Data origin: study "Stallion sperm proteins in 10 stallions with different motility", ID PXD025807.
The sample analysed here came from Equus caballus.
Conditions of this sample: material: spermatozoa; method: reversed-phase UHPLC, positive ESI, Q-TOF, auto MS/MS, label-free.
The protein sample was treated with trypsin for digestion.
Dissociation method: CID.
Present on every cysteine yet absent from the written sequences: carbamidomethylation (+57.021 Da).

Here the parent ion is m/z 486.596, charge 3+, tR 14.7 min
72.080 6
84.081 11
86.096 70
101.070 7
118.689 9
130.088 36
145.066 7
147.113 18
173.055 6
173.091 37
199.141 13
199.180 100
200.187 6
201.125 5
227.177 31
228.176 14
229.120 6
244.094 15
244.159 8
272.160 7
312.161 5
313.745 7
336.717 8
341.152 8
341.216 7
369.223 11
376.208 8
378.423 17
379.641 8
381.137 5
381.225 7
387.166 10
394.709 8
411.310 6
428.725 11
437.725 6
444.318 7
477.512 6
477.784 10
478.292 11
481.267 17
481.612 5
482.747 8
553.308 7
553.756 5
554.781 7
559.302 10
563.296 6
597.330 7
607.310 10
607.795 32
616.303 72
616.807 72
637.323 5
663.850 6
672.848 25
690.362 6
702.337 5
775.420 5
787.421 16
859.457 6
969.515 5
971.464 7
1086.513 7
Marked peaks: 147.113: y1, 381.225: y3, 553.308: y5, 690.362: y6, 787.421: y7, 437.725: y8++, 616.303: y11++, 672.848: y12++, 227.177: b2, 130.088: y1-NH3, 428.725: y8-H2O++, 969.515: y9-H2O, 607.310: y11-H2O++, 607.795: y11-NH3++, 663.850: y12-H2O++, 199.180: a2, 173.091: internal-TA, 201.125: internal-LS, 229.120: internal-LD, 84.081: immonium K-NH3, 86.096: immonium L/I, 616.807: y11++ M+1
Proposed peptides: {"LLDELSPHTAPHK": 0.99}
Mods: none; Formula: C65H104N18O20; Calculated monoisotopic mass: 1456.7674 Da; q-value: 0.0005; Protein match: Ferrochelatase (FECH, F6SY68); Position in protein: 74-86; Neutral mass: 1456.766 Da; Order not fixed by the main ion series: D3-L5, T9-A10, P11-H12